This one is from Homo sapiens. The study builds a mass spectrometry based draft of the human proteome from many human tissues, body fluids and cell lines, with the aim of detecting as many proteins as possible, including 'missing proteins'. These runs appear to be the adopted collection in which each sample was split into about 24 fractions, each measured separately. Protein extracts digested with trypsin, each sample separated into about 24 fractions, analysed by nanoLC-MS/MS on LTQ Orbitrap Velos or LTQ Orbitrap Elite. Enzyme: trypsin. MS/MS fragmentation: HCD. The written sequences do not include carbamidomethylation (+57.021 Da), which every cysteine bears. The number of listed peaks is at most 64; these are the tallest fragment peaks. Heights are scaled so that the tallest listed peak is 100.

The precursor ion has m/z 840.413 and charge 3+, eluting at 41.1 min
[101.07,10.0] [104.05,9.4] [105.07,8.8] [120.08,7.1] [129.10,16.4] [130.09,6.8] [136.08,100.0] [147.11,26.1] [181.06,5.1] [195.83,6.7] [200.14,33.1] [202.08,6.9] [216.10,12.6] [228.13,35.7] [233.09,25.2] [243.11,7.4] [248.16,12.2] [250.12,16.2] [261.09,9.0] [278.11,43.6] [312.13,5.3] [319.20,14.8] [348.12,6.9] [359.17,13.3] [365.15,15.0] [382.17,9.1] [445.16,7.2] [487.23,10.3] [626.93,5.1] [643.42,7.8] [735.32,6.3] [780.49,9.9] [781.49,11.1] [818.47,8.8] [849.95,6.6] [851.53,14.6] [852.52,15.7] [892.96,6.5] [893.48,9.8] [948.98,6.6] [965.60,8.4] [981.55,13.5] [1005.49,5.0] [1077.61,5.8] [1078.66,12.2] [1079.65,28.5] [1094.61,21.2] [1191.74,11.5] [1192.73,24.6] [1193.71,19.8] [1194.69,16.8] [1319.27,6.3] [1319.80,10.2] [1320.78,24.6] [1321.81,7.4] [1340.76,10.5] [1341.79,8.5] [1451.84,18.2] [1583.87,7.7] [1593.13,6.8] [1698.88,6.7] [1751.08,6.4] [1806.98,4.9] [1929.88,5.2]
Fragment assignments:
| m/z | ion |
|---|---|
| 147.11 | y1 +K |
| 248.16 | y2 +T |
| 319.20 | y3 +A |
| 818.47 | y7 |
| 981.55 | y8 +Y |
| 1094.61 | y9 +L |
| 1193.71 | y10 +V |
| 1340.76 | y11 +F |
| 1583.87 | y13 +N[Deamidated]Q |
| 892.96 | y15^2+ +SN |
| 278.11 | b2 +YN |
| 365.15 | b3 +S |
| 735.32 | b6 +QNQ |
| 129.10 | y1-H2O |
| 130.09 | y1-NH3 |
| 1077.61 | y9-NH3 |
| 1005.49 | y17-NH3^2+ |
| 261.09 | b2-NH3 |
| 348.12 | b3-NH3 |
| 250.12 | a2 |
| 202.08 | internal-NS |
| 216.10 | internal-SQ |
| 243.11 | internal-QN |
| 101.07 | imm Q |
| 120.08 | imm F |
| 136.08 | imm Y |
Sequences that fit:
  YNSQNQSNN[Deamidated]QFVLYRITEATK [0.45]
  YNSQNQSNNQ[Deamidated]FVLYRITEATK [0.25]
  YNSQNQSN[Deamidated]NQFVLYRITEATK [0.25]
Too few site-determining ions to place the modification firmly.
Protein: Kininogen-1 (KNG1, P01042)